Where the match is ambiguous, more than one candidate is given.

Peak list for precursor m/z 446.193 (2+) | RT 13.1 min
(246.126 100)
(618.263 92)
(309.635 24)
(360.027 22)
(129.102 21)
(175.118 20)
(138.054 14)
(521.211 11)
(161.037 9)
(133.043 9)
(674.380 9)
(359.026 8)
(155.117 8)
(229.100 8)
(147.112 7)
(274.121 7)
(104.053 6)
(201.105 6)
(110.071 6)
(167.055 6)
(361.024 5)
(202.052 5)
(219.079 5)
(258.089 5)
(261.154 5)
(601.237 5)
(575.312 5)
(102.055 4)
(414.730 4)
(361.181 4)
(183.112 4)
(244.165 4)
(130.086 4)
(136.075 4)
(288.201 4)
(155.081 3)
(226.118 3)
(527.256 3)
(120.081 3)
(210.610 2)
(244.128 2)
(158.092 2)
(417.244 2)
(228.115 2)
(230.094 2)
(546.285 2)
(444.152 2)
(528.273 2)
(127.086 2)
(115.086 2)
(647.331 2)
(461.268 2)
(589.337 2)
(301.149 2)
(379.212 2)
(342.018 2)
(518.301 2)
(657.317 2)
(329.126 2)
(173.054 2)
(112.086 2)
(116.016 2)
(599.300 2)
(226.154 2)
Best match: C(+57.02)IPC(+57.02)ADR
Reliability: fairly confident, 90%
Other candidates: none in contention
Elemental formula: C34H58N12O12S2; Theoretical neutral mass: 890.3739 Da; Explained intensity: 55%; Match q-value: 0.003; Stretches of unproven order: C1-I2, A5-D6
Identified fragments: 112.086 [imm. R-NH3] | 133.043 [a1] | 158.092 [y1-NH3] | 175.118 [y1] | 230.094 [PC(+57.02)-CO internal] | 246.126 [a2] | 258.089 [PC(+57.02) internal] | 274.121 [b2] | 309.635 [y5 2+] | 329.126 [PC(+57.02)A internal] | 361.181 [y3] | 444.152 [PC(+57.02)AD internal] | 521.211 [y4] | 601.237 [y5-NH3] | 618.263 [y5]

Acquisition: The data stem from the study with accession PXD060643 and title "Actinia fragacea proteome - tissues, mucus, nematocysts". This sample is of Actinia fragacea origin. Sample conditions: extract: SDT buffer protein extract, trypsin digest. Digestion was done with trypsin. MS2 spectra: HCD, acquired on Q Exactive HF.